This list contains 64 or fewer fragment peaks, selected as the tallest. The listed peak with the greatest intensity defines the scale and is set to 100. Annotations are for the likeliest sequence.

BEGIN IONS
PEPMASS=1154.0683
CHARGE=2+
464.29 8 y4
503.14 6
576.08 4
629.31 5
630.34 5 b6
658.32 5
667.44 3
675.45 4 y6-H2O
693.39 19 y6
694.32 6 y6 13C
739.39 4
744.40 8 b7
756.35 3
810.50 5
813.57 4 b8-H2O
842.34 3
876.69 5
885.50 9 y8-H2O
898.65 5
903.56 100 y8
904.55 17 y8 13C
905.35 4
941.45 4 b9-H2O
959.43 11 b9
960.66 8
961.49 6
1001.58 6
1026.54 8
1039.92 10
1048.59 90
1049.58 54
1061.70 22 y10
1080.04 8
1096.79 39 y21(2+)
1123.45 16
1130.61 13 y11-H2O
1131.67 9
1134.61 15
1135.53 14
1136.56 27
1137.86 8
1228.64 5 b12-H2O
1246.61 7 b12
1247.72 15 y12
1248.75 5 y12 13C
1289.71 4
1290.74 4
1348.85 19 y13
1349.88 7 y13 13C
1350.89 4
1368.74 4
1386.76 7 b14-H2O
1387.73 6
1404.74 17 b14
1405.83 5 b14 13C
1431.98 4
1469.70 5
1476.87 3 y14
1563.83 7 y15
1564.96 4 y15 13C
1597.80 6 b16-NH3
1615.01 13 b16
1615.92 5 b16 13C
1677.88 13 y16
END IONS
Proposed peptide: N[Deamidated]GTLDKNSQTVSGTPITQTESK
Reliability: 95%
Alternative assignments: none close
PTMs: deamidation on N1
Monoisotopic mass: 2306.1238 Da
Stretches of unproven order: G2-K6, V11-S12, G13-T14, P15-I16, T17-Q18, T19-K22

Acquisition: Source species: Saccharomyces cerevisiae. Sample conditions: material: Snf2-GFP affinity purification; extract: GFP nanobody pull-down, in-gel trypsin digest. Protease: trypsin. The instrument was Orbitrap Fusion. Fragment m/z values are accurate only to about 0.5.